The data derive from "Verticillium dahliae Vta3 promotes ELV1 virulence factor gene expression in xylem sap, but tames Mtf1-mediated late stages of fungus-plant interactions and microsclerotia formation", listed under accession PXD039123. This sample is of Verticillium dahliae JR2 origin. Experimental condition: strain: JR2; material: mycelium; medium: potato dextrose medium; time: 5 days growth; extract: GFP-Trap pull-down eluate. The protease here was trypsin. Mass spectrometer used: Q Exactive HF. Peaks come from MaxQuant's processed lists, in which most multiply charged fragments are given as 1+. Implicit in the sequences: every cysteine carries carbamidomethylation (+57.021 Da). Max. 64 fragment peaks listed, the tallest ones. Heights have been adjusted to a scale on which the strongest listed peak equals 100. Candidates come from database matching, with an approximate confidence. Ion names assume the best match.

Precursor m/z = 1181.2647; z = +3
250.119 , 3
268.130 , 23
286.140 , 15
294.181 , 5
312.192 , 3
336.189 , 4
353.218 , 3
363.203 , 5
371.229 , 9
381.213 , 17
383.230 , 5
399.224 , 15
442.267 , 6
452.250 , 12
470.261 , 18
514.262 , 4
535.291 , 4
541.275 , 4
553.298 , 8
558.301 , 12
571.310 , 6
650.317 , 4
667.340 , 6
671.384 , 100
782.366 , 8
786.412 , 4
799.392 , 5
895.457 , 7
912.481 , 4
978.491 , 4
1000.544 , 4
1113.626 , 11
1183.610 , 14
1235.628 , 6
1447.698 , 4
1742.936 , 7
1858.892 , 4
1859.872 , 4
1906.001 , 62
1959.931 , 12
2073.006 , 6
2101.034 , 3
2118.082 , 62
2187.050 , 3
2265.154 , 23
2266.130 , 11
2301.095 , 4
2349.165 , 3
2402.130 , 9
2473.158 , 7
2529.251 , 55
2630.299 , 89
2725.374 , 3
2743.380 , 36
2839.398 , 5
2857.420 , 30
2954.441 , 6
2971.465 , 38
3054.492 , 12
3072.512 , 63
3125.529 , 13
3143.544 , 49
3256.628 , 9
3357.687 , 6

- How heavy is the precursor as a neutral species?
  3540.772 Da = 3 × (m/z − 1.00728).

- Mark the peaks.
  b3-H2O = 268.13, b3 = 286.14, PTL-H2O internal = 294.18, PTL internal = 312.19, y6^2 = 336.19, a4 = 371.23, b4-H2O = 381.21, PTLA internal = 383.23, b4 = 399.22, a5 = 442.27, b5-H2O = 452.25, b5 = 470.26, y5-NH3 = 541.28, b6-H2O = 553.30, y5 = 558.30, b6 = 571.31, b7-H2O = 667.34, y6 = 671.38, b8-NH3 = 782.37, y7 = 786.41, b8 = 799.39, b9-NH3 = 895.46, b9 = 912.48, y9 = 1000.54, y10 = 1113.63, y21^2 = 1183.61, y16 = 1742.94, y17 = 1906.00, y19-NH3 = 2101.03, y19 = 2118.08, y20 = 2265.15, y21-NH3 = 2349.17, y22 = 2529.25, y23 = 2630.30, y24-H2O = 2725.37, y24 = 2743.38, y25-H2O = 2839.40, y25 = 2857.42, y26-NH3 = 2954.44, y26 = 2971.47, y27-H2O = 3054.49, y27 = 3072.51, y28-H2O = 3125.53, y28 = 3143.54, y29 = 3256.63, y30 = 3357.69

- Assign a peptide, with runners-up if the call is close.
  - SPTLATNNLTYTFPDYSTGIRDITLDLPAQSR [almost certain, 99%]

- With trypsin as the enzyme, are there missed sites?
  The count is 1, after R21.

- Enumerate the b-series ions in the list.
  b3, b4, b5, b6, b8 and b9.

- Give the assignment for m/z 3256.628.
  The annotation at m/z 3256.628 is y29, which stands for the last 29 residues (LATNNLTYTFPDYSTGIRDITLDLPAQSR), charge 1+.